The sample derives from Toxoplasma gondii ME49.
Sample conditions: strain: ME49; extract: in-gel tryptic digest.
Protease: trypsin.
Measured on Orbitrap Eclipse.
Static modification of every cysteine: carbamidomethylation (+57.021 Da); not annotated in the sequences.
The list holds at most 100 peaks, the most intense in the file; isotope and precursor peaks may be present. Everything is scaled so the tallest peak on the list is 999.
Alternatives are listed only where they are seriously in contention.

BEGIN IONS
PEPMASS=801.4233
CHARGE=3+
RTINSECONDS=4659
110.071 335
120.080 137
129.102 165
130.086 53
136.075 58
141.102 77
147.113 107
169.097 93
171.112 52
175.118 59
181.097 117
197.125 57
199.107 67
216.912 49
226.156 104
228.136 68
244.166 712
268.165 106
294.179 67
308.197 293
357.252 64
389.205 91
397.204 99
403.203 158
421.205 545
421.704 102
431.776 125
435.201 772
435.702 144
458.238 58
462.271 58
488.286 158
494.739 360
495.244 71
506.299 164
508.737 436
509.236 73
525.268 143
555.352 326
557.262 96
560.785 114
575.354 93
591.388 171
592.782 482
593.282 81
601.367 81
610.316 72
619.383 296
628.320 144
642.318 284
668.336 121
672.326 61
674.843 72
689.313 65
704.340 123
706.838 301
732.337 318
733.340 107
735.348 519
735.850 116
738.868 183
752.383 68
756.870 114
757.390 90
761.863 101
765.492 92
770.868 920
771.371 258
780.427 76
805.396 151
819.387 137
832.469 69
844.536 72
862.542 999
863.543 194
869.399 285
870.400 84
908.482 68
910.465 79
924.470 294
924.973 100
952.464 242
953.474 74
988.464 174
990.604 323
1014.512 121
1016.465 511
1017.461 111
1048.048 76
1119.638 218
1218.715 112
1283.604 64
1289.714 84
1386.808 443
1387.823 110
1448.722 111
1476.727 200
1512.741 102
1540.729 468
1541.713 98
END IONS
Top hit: REAEM[Oxidation]VHFPAVEGAPPLPTIPK [99%]
Modifications: oxidation on M5 | Elemental formula: C109H172N28O31S | Calculated mass: 2401.2464 Da | Precursor mass error: +0.7 ppm | Organism: Toxoplasma gondii | Observed mass: 2401.248 Da | Order not shown by the fragments: R1-V6, P16-L17, P18-T19
What each peak is:
- 110.071: imm(H)
- 120.080: imm(F)
- 129.102: y1-H2O
- 130.086: y1-NH3
- 141.102: PA-CO internal
- 147.113: y1
- 169.097: PA internal
- 171.112: AV internal
- 181.097: PT-H2O internal
- 199.107: PT internal
- 226.156: y2-H2O
- 244.166: y2
- 268.165: PAV internal
- 308.197: PPL internal
- 357.252: y3
- 431.776: y8^2
- 435.201: b7^2
- 435.702: b7^2 iso1
- 506.299: PPLPT internal
- 508.737: b8^2
- 509.236: b8^2 iso1
- 525.268: PAVEGA internal
- 555.352: y5
- 557.262: b9^2
- 592.782: b10^2
- 593.282: b10^2 iso1
- 619.383: PPLPTI internal
- 642.318: b11^2
- 668.336: b6-CH4SO
- 704.340: a6
- 706.838: b12^2
- 732.337: b6
- 733.340: b6 iso1
- 735.348: b13^2
- 735.850: b13^2 iso1
- 761.863: b14-H2O^2
- 765.492: y7
- 770.868: b14^2
- 771.371: b14^2 iso1
- 805.396: b7-CH4SO
- 819.387: b15^2
- 844.536: y8-H2O
- 862.542: y8
- 863.543: y8 iso1
- 869.399: b7
- 870.400: b7 iso1
- 924.470: b17^2
- 924.973: b17^2 iso1
- 952.464: b8-CH4SO
- 953.474: b8-CH4SO iso1
- 990.604: y10
- 1014.512: b19-H2O^2
- 1016.465: b8
- 1017.461: b8 iso1
- 1119.638: y11
- 1218.715: y12
- 1386.808: y14
- 1476.727: b14-CH4SO
- 1512.741: a14
- 1540.729: b14